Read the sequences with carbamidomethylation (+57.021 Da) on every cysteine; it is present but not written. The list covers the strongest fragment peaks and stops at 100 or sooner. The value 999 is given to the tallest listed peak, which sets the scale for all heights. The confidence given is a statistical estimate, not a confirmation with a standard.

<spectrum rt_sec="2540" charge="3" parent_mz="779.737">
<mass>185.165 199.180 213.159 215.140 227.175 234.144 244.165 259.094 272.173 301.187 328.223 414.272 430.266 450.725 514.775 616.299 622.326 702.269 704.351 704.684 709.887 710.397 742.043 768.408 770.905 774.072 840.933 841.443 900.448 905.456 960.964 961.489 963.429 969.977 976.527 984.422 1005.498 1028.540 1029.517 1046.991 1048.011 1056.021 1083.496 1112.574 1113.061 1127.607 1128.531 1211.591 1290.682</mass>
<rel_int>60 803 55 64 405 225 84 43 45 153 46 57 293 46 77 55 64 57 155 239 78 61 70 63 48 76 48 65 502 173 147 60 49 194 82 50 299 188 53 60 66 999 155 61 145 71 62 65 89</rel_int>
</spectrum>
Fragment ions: {"y2+ +PK": 244.165, "y3+ +G": 301.187, "y4+ +L": 414.272, "y8+": 900.448, "y8++": 450.725, "y9+ +K": 1028.540, "y9++": 514.775, "y10+ +V": 1127.607, "y11+ +Y": 1290.682, "y12++ +K": 709.887, "y14++ +FD": 840.933, "y15++ +E": 905.456, "y16++ +E": 969.977, "y17++ +A": 1005.498, "y18++ +T": 1056.021, "y18+++": 704.351, "y19++ +L": 1112.574, "y19+++": 742.043, "b2+ +IL": 227.175, "b3+ +T": 328.223, "y16-H2O++": 960.964, "b9-H2O+": 1029.517, "a2+": 199.180, "parent-NH3+++": 774.072, "internal-LT": 215.140, "internal-EE": 259.094, "y18+++ 13C": 704.684}
Ranked matches:
- ILTAEEFDKYVKPEEMLGPK (prob. 99%)
PTMs: none
Formula: C107H169N23O33S
Calculated mass: 2336.1974 Da
Explained intensity: 74%
Bonds covered: 14 of 19
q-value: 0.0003
Residues whose order the peaks leave open: F7-D8, P13-M16, P19-K20

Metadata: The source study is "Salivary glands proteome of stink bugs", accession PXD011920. Sample details: material: salivary glands (mature females); extract: soluble protein, trypsin digest. Digestion protease: trypsin. Data acquired on Q Exactive Plus.